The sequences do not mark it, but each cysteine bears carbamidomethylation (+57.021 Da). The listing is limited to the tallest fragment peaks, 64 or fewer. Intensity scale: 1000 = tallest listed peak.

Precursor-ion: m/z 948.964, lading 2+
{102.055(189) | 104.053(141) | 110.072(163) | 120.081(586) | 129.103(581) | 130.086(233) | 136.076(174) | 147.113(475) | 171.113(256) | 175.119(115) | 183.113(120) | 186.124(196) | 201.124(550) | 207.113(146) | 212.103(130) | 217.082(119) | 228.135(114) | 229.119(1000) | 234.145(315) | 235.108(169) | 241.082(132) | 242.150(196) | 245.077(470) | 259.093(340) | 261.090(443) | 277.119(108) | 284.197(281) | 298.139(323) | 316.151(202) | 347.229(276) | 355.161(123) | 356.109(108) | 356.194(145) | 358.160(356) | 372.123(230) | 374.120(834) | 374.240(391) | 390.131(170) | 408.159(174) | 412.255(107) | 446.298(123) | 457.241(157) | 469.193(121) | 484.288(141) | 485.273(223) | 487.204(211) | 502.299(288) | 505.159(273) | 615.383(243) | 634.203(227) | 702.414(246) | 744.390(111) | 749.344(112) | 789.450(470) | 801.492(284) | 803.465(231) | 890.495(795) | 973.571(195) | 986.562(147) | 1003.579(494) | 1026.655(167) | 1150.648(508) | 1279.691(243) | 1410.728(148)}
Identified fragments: y1 = 147.11 | y3 = 374.24 | y4 = 502.30 | y5 = 615.38 | y6 = 702.41 | y7 = 789.45 | y8 = 890.50 | y9 = 1003.58 | y10 = 1150.65 | y11 = 1279.69 | y12 = 1410.73 | b2 = 229.12 | b3 = 358.16 | b4 = 487.20 | y1-H2O = 129.10 | y1-NH3 = 130.09 | y4-H2O = 484.29 | y4-NH3 = 485.27 | b4-H2O = 469.19 | a2 = 201.12 | internal-DE-CO = 217.08 | internal-NL = 228.14 | internal-EE-H2O = 241.08 | internal-LQ = 242.15 | internal-DE = 245.08 | internal-EE = 259.09 | internal-EM = 261.09 | internal-EF = 277.12 | internal-DEE-H2O = 356.11 | internal-LQN = 356.19 | internal-EEM-H2O = 372.12 | internal-DEE = 374.12 | internal-EEM = 390.13 | internal-MEF = 408.16 | internal-DEEM = 505.16 | imm E = 102.06 | imm M = 104.05 | imm F = 120.08
Putative peptide: IDEEMEFLTSSLQNLK
Confidence in the match: high
Could also be: none found
Modifications: none; Monoisotopic mass: 1895.9186 Da; Cleavages seen: 13 of 15; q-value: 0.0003; Precursor neutral mass: 1895.913 Da; Order taken from the database: I1-D2, N14-L15
Likely co-fragmented peptide: DLSFAENFGLSGAAAVISK (2+), giving y2 = 234.15 | b3 = 316.15 | y3 = 347.23 | y4 = 446.30 | y9 = 803.47 | y11 = 973.57

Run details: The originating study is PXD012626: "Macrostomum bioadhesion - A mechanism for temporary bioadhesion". Biological source: Macrostomum lignano. Experimental condition: strain: DV1; material: tail tissue; extract: deglycosylated. Enzyme: trypsin. Instrument: Q Exactive (fragmentation by HCD).